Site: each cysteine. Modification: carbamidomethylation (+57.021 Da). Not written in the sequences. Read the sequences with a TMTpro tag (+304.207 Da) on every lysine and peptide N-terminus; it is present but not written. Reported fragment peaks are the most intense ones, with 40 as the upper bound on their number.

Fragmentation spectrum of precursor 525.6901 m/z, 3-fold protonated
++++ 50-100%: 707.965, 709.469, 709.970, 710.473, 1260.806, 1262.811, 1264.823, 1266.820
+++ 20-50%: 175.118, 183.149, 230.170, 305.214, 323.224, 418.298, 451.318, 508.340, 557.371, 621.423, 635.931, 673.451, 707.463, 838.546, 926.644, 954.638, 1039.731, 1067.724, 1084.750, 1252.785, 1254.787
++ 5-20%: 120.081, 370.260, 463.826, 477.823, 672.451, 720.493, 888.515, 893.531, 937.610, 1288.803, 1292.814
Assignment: LRPIAVIKG
Match confidence: very high
PTMs: only the fixed ones
Formula: C61[13C]14H133N15[15N]4O16
Calculated mass: 1574.0529 Da
Explained intensity: 24%
Bonds covered: 4 of 8
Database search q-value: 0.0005
Protein match: RNA-splicing ligase RtcB homolog (RTCB, Q9Y3I0)
Neutral mass: 1574.048 Da
Stretches of unproven order: R2-A5, K8-G9
Peak labels: 557.371 (b2-NH3), 926.644 (a6), 508.340 (y2), 1067.724 (b7), 1039.731 (a7), 838.546 (b5-NH3), 305.214 (whole tag), 418.298 (b1), 621.423 (y3), 954.638 (b6), 477.823 (b6++), 720.493 (y4), 937.610 (b6-NH3)

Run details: The sample material stems from Homo sapiens. Protease for the digest: trypsin. Fragment spectra were generated by HCD and measured on Orbitrap Exploris 480.